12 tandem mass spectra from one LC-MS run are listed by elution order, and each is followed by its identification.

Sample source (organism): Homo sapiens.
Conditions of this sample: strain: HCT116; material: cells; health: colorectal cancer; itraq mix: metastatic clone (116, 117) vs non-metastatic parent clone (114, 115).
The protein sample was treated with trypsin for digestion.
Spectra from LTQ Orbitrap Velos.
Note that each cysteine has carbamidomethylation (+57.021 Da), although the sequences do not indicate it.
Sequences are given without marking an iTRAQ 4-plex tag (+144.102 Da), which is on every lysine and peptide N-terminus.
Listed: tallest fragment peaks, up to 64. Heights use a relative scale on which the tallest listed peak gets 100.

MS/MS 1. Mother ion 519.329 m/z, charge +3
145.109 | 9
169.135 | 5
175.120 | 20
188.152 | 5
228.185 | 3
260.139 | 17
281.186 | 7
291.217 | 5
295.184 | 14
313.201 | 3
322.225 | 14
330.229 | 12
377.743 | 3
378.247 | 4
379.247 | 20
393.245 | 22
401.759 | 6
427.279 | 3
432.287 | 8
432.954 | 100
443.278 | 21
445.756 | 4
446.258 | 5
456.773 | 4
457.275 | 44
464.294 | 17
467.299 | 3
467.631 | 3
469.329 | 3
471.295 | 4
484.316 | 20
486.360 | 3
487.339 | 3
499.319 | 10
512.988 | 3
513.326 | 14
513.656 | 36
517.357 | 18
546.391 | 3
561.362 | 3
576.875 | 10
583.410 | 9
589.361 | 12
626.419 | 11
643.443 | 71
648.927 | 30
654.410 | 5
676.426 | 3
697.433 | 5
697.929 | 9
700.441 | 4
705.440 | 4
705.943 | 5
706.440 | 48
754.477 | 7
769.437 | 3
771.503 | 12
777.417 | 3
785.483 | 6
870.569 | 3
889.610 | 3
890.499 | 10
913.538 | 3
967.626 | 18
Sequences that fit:
1. DGKPVQPVKR (high)
Modified residues: only the fixed ones | Explained intensity: 64%
Assignments:
- 432.954: y9^3+
- 643.443: y4
- 457.275: b6^2+
- 513.656: p-17^3+
- 648.927: y9^2+
- 393.245: b5^2+
- 484.316: y7^2+
- 175.120: y1
- 967.626: y7
- 260.139: b1
- 322.225: y4^2+
- 295.184: b3^2+
- 513.326: p-18^3+
- 330.229: int GK
- 771.503: y5
- 589.361: b3
- 626.419: y4-17
- 145.109: cleaved tag
- 754.477: y5-17
- 785.483: b5
- 377.743: y5-17^2+
- 561.362: a3
- 870.569: y6
- 427.279: y6-17^2+
- 913.538: b6
- 469.329: int KPV
- 546.391: y3

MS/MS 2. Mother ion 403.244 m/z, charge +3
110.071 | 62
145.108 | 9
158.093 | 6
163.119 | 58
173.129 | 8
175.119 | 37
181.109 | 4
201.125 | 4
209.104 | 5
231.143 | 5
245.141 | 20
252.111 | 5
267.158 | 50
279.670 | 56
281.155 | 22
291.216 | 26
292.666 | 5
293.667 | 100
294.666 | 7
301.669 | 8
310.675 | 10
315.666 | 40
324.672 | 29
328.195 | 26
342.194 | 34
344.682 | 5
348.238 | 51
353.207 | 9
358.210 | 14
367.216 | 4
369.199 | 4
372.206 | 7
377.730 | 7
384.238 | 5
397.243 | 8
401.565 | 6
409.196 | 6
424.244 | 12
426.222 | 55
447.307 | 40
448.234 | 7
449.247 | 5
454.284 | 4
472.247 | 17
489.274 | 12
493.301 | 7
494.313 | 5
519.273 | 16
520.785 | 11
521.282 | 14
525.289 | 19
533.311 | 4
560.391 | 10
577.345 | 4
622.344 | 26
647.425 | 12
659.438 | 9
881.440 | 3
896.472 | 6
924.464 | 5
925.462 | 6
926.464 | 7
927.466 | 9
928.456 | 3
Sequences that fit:
1. AHAHSLVGK (high)
Modified residues: only the fixed ones | Explained intensity: 31%
Assignments:
- 110.071: H immonium
- 348.238: y2
- 447.307: y3
- 315.666: b5-18^2+
- 324.672: b5^2+
- 291.216: y1
- 281.155: b4^2+
- 424.244: b3
- 647.425: y5
- 560.391: y4
- 353.207: b2
- 145.108: cleaved tag
- 397.243: p-18^3+
- 372.206: b6-18^2+

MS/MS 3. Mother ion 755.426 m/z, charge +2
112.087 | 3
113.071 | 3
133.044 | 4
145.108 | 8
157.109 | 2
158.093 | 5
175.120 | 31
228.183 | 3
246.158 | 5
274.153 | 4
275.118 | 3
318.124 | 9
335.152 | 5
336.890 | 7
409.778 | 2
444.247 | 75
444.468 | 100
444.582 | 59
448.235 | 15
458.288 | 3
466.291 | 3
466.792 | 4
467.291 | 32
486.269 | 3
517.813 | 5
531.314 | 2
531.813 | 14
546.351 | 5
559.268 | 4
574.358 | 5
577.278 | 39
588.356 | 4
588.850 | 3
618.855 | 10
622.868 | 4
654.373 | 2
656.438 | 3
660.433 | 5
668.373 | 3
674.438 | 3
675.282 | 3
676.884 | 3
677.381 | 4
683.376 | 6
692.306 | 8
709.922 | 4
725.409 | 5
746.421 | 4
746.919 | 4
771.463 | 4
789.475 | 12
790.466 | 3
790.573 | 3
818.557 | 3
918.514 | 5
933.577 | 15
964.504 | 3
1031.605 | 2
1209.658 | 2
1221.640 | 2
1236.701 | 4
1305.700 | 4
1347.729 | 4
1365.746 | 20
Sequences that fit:
1. EKKDELCR (high)
Modified residues: only the fixed ones | Explained intensity: 43%
Assignments:
- 577.278: y4
- 467.291: b4^2+
- 175.120: y1
- 448.235: y3
- 933.577: b4
- 531.813: b5^2+
- 789.475: int KKDE
- 618.855: y7^2+
- 318.124: y2-17
- 145.108: cleaved tag
- 692.306: y5
- 335.152: y2
- 546.351: b2
- 246.158: a1
- 158.093: y1-17
- 660.433: int KKD
- 746.919: p-17^2+
- 559.268: y4-18
- 133.044: C(cam) immonium
- 746.421: p-18^2+
- 588.356: b6^2+
- 274.153: b1
- 1236.701: y7
- 112.087: R-17 immonium
- 668.373: b7^2+
- 790.466: int KKDE isotope
- 675.282: y5-17
- 588.850: b6^2+ isotope
- 964.504: y6
- 458.288: b4-18^2+
- 157.109: y1-18

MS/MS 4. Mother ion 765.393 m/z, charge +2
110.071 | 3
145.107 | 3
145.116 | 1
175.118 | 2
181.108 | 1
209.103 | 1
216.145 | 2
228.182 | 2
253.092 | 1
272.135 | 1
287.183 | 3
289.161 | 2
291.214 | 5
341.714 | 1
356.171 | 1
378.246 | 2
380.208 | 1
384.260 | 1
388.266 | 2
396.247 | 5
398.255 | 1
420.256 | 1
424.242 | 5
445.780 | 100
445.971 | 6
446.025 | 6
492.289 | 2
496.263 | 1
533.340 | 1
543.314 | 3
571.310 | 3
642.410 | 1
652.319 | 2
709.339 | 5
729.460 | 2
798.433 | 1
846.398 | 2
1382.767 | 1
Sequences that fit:
1. AAHFLHGCNSK (high)
Modified residues: only the fixed ones | Explained intensity: 24%
Assignments:
- 291.214: y1
- 396.247: a3
- 709.339: y5
- 424.242: b3
- 145.107: cleaved tag
- 110.071: H immonium
- 571.310: b4
- 543.314: a4
- 287.183: b2
- 492.289: y3
- 216.145: b1
- 378.246: y2
- 846.398: y6
- 652.319: y4
- 356.171: int AHF

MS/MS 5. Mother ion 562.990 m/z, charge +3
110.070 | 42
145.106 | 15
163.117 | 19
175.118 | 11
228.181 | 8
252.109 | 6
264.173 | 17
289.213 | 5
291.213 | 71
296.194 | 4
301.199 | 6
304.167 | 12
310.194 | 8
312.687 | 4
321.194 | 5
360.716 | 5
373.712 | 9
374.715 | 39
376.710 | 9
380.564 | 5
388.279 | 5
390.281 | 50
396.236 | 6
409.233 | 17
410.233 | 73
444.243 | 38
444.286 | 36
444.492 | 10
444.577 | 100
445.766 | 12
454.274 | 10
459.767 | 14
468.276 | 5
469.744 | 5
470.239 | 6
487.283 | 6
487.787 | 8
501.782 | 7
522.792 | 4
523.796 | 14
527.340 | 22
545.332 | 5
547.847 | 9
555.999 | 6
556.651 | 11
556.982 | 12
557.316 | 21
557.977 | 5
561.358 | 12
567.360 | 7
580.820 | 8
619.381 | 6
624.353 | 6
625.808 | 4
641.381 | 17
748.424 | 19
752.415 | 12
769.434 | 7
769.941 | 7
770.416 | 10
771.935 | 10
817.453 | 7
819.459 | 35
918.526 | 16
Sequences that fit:
1. KMAEAVQNHVK (high)
Modified residues: only the fixed ones | Explained intensity: 54%
Assignments:
- 410.233: b5^2+
- 291.213: y1
- 390.281: y2
- 110.070: H immonium
- 374.715: b4^2+
- 819.459: b5
- 527.340: y3
- 557.316: p-17^3+
- 748.424: b4
- 264.173: y3^2+
- 641.381: y4
- 918.526: b6
- 145.106: cleaved tag
- 523.796: b7^2+
- 459.767: b6^2+
- 752.415: y5-17
- 556.982: p-18^3+
- 376.710: y5-17^2+
- 310.194: b3^2+
- 580.820: b8^2+
- 769.434: y5
- 252.109: int NH
- 619.381: b3
- 624.353: y4-17
- 321.194: y4^2+

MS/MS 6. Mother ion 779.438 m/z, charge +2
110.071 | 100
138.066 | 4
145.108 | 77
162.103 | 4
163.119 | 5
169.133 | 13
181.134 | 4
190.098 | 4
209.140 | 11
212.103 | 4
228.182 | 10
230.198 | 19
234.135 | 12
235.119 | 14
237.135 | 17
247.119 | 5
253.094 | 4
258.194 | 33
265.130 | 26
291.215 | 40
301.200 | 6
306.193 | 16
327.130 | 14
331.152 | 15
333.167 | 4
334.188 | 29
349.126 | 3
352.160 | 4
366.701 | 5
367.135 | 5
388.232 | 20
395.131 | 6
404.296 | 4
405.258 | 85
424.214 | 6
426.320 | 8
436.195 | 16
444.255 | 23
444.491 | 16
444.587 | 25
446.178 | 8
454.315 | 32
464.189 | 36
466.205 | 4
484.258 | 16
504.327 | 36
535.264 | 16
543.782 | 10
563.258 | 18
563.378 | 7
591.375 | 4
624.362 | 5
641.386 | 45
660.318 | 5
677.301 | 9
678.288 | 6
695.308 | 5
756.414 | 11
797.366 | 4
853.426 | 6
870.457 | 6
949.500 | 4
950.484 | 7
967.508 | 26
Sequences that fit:
1. IPVHPNDHVNK (high)
Modified residues: only the fixed ones | Explained intensity: 74%
Assignments:
- 110.071: H immonium
- 405.258: y2
- 145.108: cleaved tag
- 641.386: y4
- 291.215: y1
- 504.327: y3
- 464.189: int HPND
- 258.194: b1
- 454.315: b3
- 334.188: int PVH
- 967.508: y7
- 388.232: y2-17
- 230.198: a1
- 563.258: int PNDHV
- 237.135: int VH
- 484.258: y7^2+
- 327.130: int PND
- 235.119: int HP
- 756.414: y5
- 209.140: int VH-28
- 543.782: y8-18^2+
- 677.301: int PNDHVN
- 426.320: a3
- 950.484: y7-17
- 563.378: a4
- 870.457: y6
- 853.426: y6-17
- 367.135: int NDH
- 660.318: int PVHPND
- 624.362: y4-17
- 253.094: int DH
- 466.205: int NDHV
- 949.500: y7-18
- 352.160: int DHV
- 591.375: b4
- 212.103: int PN

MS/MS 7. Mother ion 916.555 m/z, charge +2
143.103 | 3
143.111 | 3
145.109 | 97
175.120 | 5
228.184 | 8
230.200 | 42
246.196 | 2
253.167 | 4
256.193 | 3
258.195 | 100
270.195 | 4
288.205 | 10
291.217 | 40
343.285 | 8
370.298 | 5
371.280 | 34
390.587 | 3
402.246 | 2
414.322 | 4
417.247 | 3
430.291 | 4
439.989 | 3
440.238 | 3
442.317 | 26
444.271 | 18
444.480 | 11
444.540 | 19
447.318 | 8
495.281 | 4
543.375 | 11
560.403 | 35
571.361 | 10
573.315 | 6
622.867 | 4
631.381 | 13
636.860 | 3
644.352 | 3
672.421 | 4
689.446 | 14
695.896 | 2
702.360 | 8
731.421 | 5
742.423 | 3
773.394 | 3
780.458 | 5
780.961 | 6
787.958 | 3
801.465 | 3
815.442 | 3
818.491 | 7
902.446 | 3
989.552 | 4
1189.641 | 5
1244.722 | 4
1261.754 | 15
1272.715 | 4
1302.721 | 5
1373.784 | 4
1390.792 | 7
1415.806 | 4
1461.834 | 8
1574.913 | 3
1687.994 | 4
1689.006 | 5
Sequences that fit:
1. LIAEGNKEELRK (high)
Modified residues: only the fixed ones | Explained intensity: 78%
Assignments:
- 258.195: b1
- 145.109: cleaved tag
- 230.200: a1
- 291.217: y1
- 560.403: y3
- 371.280: b2
- 442.317: b3
- 444.271: int GNK
- 1261.754: y8
- 689.446: y4
- 631.381: y8^2+
- 543.375: y3-17
- 571.361: b4
- 447.318: y2
- 1461.834: y10
- 343.285: a2
- 818.491: y5
- 1390.792: y9
- 573.315: int EGNK
- 731.421: y10^2+
- 1244.722: y8-17
- 1272.715: b9
- 672.421: y4-17
- 430.291: y2-17
- 622.867: y8-17^2+
- 414.322: a3
- 270.195: int LR
- 801.465: y5-17
- 1574.913: y11
- 742.423: b6
- 636.860: b9^2+
- 787.958: y11^2+
- 695.896: y9^2+
- 402.246: int KE

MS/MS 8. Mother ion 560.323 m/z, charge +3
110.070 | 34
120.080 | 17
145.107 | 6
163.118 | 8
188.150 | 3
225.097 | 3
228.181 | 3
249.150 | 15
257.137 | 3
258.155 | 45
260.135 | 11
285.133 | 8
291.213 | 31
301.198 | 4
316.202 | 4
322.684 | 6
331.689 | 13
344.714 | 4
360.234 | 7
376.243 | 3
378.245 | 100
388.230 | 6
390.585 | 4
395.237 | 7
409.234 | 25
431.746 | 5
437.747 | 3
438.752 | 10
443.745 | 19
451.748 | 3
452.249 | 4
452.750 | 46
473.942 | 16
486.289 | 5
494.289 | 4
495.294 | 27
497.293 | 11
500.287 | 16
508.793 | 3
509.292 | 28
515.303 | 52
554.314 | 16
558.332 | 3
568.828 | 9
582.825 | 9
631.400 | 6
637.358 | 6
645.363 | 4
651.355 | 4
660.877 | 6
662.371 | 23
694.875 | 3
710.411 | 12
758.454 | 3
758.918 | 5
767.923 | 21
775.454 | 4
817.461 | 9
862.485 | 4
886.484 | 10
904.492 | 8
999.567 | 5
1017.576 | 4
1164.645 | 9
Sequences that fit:
1. DVKGESLFHSK (high)
Modified residues: only the fixed ones | Explained intensity: 83%
Assignments:
- 378.245: y2
- 515.303: y3
- 452.750: b6^2+
- 258.155: y3^2+
- 110.070: H immonium
- 291.213: y1
- 509.292: b7^2+
- 409.234: b5^2+
- 662.371: y4
- 443.745: b6-18^2+
- 120.080: F immonium
- 473.942: y10^3+
- 554.314: p-18^3+
- 500.287: b7-18^2+
- 249.150: y3-18^2+
- 331.689: y4^2+
- 710.411: y10^2+
- 260.135: b1
- 497.293: y3-18
- 886.484: b6-18
- 1164.645: b8
- 817.461: b5
- 582.825: b8^2+
- 285.133: int FH
- 904.492: b6
- 360.234: y2-18
- 660.877: y9^2+
- 145.107: cleaved tag
- 388.230: y5^2+
- 322.684: y4-18^2+
- 631.400: b3
- 999.567: b7-18
- 431.746: y6^2+
- 1017.576: b7
- 344.714: b4^2+
- 862.485: y6
- 316.202: b3^2+
- 651.355: b9^2+
- 775.454: y5
- 257.137: int FH-28
- 225.097: int HS
- 558.332: int VKGE
- 694.875: b10^2+

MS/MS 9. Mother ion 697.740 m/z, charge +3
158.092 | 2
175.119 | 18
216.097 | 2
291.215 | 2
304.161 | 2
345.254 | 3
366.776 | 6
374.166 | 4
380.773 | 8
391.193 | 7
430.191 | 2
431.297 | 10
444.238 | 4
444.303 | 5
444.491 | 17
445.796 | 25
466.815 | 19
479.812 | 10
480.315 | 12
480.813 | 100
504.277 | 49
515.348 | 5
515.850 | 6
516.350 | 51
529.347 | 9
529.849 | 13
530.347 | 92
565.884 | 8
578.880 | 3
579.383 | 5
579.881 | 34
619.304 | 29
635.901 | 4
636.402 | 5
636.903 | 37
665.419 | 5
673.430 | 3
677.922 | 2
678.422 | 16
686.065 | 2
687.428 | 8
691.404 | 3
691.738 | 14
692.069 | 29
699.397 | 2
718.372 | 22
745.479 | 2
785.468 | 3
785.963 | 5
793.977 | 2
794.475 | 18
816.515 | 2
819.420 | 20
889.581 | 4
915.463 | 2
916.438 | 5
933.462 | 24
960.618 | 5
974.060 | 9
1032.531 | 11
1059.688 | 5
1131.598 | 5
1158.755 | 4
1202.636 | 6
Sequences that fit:
1. KKAEAVVNTVDISER (high)
Modified residues: only the fixed ones | Explained intensity: 70%
Assignments:
- 480.813: b5^2+
- 530.347: b6^2+
- 504.277: y4
- 636.903: b8^2+
- 579.881: b7^2+
- 619.304: y5
- 692.069: p-17^3+
- 933.462: y8
- 718.372: y6
- 819.420: y7
- 175.119: y1
- 794.475: b11^2+
- 678.422: b9-18^2+
- 691.738: p-18^3+
- 1032.531: y9
- 687.428: b9^2+
- 380.773: b3^2+
- 391.193: y3
- 1202.636: y11
- 785.963: b11-17^2+
- 1131.598: y10
- 960.618: b5
- 1059.688: b6
- 916.438: y8-17
- 889.581: b4
- 1158.755: b7
- 374.166: y3-17
- 345.254: b2^2+
- 785.468: b11-18^2+
- 216.097: int NT
- 304.161: y2
- 430.191: int NTVD
- 158.092: y1-17

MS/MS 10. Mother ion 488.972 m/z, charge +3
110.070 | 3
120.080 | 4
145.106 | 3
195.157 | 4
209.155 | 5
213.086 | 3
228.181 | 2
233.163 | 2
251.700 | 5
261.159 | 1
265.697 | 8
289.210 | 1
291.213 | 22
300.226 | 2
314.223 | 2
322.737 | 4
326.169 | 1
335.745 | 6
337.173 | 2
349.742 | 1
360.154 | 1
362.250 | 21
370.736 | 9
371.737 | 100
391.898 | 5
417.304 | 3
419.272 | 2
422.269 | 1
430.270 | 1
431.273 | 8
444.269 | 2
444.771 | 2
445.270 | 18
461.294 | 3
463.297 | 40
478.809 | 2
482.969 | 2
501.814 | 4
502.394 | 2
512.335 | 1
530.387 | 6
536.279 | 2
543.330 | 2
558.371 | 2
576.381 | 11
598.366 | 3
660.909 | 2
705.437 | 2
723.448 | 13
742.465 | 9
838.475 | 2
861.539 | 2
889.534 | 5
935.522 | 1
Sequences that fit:
1. KLPDFLTAK (high)
Modified residues: only the fixed ones | Explained intensity: 81%
Assignments:
- 371.737: b4^2+
- 463.297: y3
- 291.213: y1
- 362.250: y2
- 445.270: b5^2+
- 723.448: y5
- 576.381: y4
- 742.465: b4
- 265.697: b2^2+
- 530.387: b2
- 209.155: b1^2+
- 889.534: b5
- 120.080: F immonium
- 501.814: b6^2+
- 417.304: b1
- 213.086: int PD
- 145.106: cleaved tag
- 861.539: a5
- 543.330: b7-18^2+
- 838.475: y6
- 705.437: y5-18
- 233.163: int FL-28
- 314.223: b3^2+
- 482.969: p-18^3+
- 558.371: y4-18
- 502.394: a2
- 360.154: int PDF
- 935.522: y7
- 261.159: int FL
- 326.169: int LPD

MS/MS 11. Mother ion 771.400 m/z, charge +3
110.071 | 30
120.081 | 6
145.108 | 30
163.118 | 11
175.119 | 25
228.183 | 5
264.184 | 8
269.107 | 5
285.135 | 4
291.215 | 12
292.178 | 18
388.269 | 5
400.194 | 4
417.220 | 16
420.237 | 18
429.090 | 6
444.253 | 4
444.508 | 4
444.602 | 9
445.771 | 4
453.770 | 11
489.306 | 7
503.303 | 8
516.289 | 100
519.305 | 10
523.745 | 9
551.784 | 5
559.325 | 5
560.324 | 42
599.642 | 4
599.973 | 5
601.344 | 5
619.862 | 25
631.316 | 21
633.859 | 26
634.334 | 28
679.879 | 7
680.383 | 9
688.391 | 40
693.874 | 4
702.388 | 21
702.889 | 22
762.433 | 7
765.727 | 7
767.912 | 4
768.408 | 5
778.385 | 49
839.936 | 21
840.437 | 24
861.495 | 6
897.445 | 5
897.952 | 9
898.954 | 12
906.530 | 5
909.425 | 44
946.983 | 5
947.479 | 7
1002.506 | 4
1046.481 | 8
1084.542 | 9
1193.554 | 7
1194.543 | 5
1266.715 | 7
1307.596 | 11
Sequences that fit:
1. FQVDKVNFHMFDVGGQR (high)
Modified residues: only the fixed ones | Explained intensity: 79%
Assignments:
- 516.289: y5
- 778.385: y7
- 909.425: y8
- 560.324: b7^2+
- 110.071: H immonium
- 145.108: cleaved tag
- 634.334: b4
- 633.859: b8^2+
- 175.119: y1
- 840.437: y13^2+ isotope
- 702.889: b9^2+ isotope
- 839.936: y13^2+
- 631.316: y6
- 702.388: b9^2+
- 420.237: b2
- 292.178: b1
- 417.220: y4
- 898.954: b12^2+
- 453.770: b5^2+
- 1307.596: y11
- 519.305: b3
- 897.952: y14^2+ isotope
- 523.745: y9^2+
- 503.303: b6^2+
- 1046.481: y9
- 264.184: a1
- 765.727: p-17^3+
- 947.479: y15^2+ isotope
- 1266.715: b8
- 1193.554: y10
- 120.081: F immonium
- 768.408: b10^2+ isotope
- 897.445: y14^2+
- 269.107: int HM
- 906.530: b5
- 1194.543: y10 isotope
- 601.344: int DKVN
- 946.983: y15^2+
- 400.194: y4-17
- 285.135: int FH
- 767.912: b10^2+
- 693.874: b9-17^2+
- 1002.506: y16-17^2+

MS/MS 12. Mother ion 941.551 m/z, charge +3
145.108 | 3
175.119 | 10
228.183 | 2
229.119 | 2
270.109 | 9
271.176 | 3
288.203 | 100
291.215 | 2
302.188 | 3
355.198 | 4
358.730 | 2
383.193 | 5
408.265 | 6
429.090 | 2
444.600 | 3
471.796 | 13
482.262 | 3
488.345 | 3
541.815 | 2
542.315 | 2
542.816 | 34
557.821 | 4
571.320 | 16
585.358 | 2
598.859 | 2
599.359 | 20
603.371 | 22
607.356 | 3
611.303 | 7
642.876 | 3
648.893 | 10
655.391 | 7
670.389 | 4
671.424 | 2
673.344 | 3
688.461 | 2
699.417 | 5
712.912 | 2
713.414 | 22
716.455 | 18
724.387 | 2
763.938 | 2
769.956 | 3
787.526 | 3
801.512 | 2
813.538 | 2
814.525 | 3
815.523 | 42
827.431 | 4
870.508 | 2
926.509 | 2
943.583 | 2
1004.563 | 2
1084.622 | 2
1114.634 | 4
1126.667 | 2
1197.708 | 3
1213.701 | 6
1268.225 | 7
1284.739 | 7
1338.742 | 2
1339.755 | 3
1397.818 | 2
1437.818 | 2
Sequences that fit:
1. AKDIVPGDIVEIAVGDKVPADIR (high)
Modified residues: only the fixed ones | Explained intensity: 88%
Assignments:
- 288.203: y2
- 815.523: b5
- 542.816: b8^2+
- 713.414: b11^2+
- 603.371: b3
- 599.359: b9^2+
- 716.455: b4
- 571.320: y5
- 471.796: y7^2+
- 648.893: b10^2+
- 175.119: y1
- 270.109: int PGD
- 1284.739: y11
- 1268.225: b21^2+
- 611.303: int PGDIVE
- 408.265: b5^2+
- 1213.701: y10
- 699.417: y12^2+
- 383.193: int PGDI
- 557.821: y9^2+
- 1114.634: y9
- 670.389: y6
- 488.345: b2
- 787.526: a5
- 145.108: cleaved tag
- 271.176: y2-17
- 607.356: y10^2+
- 769.956: b12^2+
- 482.262: int PGDIV
- 642.876: y11^2+
- 1197.708: b9
- 302.188: b3^2+
- 585.358: b3-18
- 229.119: int DI
- 1084.622: b8
- 1397.818: y12
- 688.461: a4
- 1004.563: y18^2+
- 358.730: b4^2+
- 763.938: y13^2+
- 1126.667: b18^2+